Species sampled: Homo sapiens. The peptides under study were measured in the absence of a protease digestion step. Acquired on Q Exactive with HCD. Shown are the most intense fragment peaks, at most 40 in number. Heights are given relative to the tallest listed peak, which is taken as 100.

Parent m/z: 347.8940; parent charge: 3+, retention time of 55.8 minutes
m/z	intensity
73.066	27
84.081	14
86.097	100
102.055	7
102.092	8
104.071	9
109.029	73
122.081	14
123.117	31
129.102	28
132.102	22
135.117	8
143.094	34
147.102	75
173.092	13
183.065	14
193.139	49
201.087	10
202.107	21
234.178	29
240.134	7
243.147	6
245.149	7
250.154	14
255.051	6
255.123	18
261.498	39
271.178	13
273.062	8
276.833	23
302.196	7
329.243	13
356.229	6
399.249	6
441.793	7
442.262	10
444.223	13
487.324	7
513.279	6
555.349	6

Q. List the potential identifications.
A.
1. AEKIIKNLI [very likely, 85%]
2. AEKLLKNLI [long shot, 15%]
These differ only by I and L, which have the same mass.

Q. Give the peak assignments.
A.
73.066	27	?
84.081	14	K-17 immonium
86.097	100	L/I immonium
102.055	7	E immonium
102.092	8	?
104.071	9	?
109.029	73	?
122.081	14	?
123.117	31	?
129.102	28	?
132.102	22	y1
135.117	8	?
143.094	34	?
147.102	75	?
173.092	13	a2
183.065	14	?
193.139	49	?
201.087	10	b2
202.107	21	?
234.178	29	?
240.134	7	?
243.147	6	?
245.149	7	?
250.154	14	?
255.051	6	?
255.123	18	?
261.498	39	?
271.178	13	?
273.062	8	?
276.833	23	?
302.196	7	?
329.243	13	?
356.229	6	internal IKN
399.249	6	b7^2+
441.793	7	?
442.262	10	b4
444.223	13	?
487.324	7	y4
513.279	6	?
555.349	6	b5

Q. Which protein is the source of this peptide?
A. Tumor necrosis factor alpha-induced protein 8 (TNFAIP8, O95379), residues 68 to 76 (not unique: other genes encoding it, 1).

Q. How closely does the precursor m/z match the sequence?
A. The m/z should be 347.8937 in theory, so the error is +0.8 ppm.